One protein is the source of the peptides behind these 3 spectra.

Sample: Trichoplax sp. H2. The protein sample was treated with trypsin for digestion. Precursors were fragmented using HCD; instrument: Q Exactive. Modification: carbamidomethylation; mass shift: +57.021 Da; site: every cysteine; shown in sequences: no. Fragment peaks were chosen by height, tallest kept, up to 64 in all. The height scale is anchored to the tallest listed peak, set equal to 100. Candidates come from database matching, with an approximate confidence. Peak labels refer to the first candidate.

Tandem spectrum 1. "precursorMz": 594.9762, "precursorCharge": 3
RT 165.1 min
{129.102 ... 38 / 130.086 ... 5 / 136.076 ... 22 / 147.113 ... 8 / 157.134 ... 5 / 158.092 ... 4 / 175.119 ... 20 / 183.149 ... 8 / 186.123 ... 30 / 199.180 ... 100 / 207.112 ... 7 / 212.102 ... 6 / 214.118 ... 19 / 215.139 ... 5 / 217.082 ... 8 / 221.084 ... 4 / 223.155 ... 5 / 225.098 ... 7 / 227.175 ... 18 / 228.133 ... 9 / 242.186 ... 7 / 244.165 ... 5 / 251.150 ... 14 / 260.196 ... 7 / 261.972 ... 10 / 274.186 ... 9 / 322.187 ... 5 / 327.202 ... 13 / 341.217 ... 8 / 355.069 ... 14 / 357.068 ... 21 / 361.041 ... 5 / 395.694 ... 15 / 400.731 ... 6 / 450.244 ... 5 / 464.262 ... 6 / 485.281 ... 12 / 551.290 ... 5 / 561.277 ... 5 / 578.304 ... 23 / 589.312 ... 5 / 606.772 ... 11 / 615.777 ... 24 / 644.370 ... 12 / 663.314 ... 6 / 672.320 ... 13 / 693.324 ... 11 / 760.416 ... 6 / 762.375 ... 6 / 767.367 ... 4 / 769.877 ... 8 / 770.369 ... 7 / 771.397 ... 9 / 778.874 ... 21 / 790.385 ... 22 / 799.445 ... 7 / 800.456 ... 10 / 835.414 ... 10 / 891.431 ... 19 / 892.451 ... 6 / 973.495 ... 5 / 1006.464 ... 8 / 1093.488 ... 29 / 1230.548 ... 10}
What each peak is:
y1 175.119
y2 322.187
y3 450.244
y4 578.304
y5 693.324
y6 790.385
y6^2 395.694
y7 891.431
y8 1006.464
y9 1093.488
y10 1230.548
y10^2 615.777
y11^2 672.320
y13^2 778.874
y14^2 835.414
b2 227.175
b3 341.217
y1-17 158.092
y4-17 561.277
y10-18^2 606.772
y11-18^2 663.314
y13-18^2 769.877
a2 199.180
int NV-28 186.123
int NV 214.118
int DT 217.082
int LH-28 223.155
int HS 225.098
int IN 228.133
int LH 251.150
int INV 327.202
int NVLH 464.262
Match: LINVLHSDTPDQQFR
Chance of being right: 0.99
Other candidates: -

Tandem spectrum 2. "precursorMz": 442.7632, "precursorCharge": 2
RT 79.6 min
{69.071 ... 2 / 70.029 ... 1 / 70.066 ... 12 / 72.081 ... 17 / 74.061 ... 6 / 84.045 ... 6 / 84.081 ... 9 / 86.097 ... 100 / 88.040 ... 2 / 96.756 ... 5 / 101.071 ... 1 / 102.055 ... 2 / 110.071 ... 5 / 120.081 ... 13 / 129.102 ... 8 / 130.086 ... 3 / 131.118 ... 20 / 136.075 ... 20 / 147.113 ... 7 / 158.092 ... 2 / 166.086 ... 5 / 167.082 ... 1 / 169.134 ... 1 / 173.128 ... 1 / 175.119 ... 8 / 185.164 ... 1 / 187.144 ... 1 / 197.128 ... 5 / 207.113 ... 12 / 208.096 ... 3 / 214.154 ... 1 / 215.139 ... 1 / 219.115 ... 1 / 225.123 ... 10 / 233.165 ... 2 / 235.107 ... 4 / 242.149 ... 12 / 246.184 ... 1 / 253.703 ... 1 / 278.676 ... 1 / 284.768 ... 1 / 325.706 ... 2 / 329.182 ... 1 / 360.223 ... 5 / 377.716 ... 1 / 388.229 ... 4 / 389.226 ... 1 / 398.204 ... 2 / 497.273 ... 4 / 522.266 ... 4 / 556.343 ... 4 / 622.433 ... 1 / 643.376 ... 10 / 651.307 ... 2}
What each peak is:
y1 147.113
y2 246.184
y3 360.223
y5 556.343
y5^2 278.676
y6 643.376
b2 242.149
b3 329.182
y1-18 129.102
y1-17 130.086
b2-17 225.123
a2 214.154
int PV-28 169.134
int PV 197.128
int SPVN 398.204
imm P 70.066
imm V 72.081
imm Q-17 84.045
imm K-17 84.081
imm L/I 86.097
imm Q 101.071
Match: LQSPVNVK
Chance of being right: 0.98
Other candidates: -

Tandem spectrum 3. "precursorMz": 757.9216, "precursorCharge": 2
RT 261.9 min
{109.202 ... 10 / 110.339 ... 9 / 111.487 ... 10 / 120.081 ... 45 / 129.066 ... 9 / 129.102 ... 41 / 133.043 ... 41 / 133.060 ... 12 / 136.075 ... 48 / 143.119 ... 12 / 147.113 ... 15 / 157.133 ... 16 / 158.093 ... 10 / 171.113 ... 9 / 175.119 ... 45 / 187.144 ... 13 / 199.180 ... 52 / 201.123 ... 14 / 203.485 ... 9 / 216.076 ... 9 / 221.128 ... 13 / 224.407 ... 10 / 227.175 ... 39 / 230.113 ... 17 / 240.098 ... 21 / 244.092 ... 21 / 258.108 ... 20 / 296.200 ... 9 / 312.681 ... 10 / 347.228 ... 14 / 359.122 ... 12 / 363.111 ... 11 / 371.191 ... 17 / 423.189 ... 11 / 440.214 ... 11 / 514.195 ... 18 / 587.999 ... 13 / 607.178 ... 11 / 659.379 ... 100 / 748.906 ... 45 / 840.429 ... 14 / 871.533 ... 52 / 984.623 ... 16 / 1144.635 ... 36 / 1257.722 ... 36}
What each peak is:
y1 175.119
y6 659.379
y8 871.533
y9 984.623
y10 1144.635
y11 1257.722
b2 258.108
b3 371.191
y1-17 158.093
b2-18 240.098
b4-17 514.195
a2 230.113
p-18^2 748.906
int LL-28 199.180
int LL 227.175
imm C(cam) 133.043
Match: QELCLLVGTNLVR
Chance of being right: 0.99
Other candidates: -

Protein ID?
Vacuolar protein sorting-associated protein 35 (TRIADDRAFT_30598, B3S7E2, Trichoplax adhaerens).

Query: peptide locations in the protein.
QELCLLVGTNLVR (214-226), LQSPVNVK (289-296), LINVLHSDTPDQQFR (495-509).

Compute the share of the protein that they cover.
36 out of 801 residues (4%).